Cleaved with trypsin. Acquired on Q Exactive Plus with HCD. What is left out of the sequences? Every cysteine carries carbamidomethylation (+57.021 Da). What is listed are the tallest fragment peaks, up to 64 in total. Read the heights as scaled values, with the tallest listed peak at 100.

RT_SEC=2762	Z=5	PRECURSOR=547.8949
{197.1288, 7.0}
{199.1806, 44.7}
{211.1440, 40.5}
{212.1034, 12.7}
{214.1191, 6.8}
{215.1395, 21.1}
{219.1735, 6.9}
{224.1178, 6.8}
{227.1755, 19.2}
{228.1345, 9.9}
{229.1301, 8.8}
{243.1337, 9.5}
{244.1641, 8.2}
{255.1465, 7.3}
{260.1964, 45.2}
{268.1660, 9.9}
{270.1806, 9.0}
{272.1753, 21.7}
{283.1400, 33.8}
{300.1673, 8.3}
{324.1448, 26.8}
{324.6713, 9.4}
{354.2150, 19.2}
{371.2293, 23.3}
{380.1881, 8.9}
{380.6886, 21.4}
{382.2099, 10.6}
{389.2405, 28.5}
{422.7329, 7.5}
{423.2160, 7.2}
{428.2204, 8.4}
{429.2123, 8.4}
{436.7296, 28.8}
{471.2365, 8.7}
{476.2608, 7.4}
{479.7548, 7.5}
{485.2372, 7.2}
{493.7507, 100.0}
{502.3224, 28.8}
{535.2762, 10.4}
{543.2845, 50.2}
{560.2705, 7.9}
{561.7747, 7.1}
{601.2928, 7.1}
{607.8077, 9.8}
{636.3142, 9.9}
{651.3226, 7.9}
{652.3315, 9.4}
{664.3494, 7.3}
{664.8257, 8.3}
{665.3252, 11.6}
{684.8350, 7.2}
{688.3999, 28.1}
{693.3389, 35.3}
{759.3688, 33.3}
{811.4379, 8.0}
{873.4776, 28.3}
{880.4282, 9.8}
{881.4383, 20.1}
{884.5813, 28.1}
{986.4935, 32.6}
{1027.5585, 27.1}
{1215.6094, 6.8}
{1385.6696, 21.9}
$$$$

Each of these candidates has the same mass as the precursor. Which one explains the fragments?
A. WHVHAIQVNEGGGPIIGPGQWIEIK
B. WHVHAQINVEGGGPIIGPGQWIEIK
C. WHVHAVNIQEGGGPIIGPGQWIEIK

B fits best. Matches (b and y ions) = 16 for A, 20 for B and 15 for C.

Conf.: almost certain
What each peak is:
  199.18 int(II-CO)
  211.14 int(PI)
  212.10 int(GGP)
  214.12 int(NV)
  215.14 int(IE-CO)
  227.18 int(II)
  228.13 int(IN)
  243.13 int(IE)
  260.20 y2
  268.17 int(GPI)
  283.14 int(PGQ)
  324.14 b2
  371.23 y3-H2O
  380.19 b6++
  389.24 y3
  423.22 b3
  428.22 b7-NH3++
  429.21 int(WIE)
  436.73 b7++
  485.24 b8-NH3++
  493.75 b8++
  502.32 y4
  543.28 b9++
  560.27 b4
  607.81 b10++
  636.31 b11++
  664.83 b12++
  665.33 b12++ isotope
  688.40 y5
  693.34 b13++
  759.37 b6
  873.48 y7
  986.49 b8
  1027.56 y9
  1385.67 b13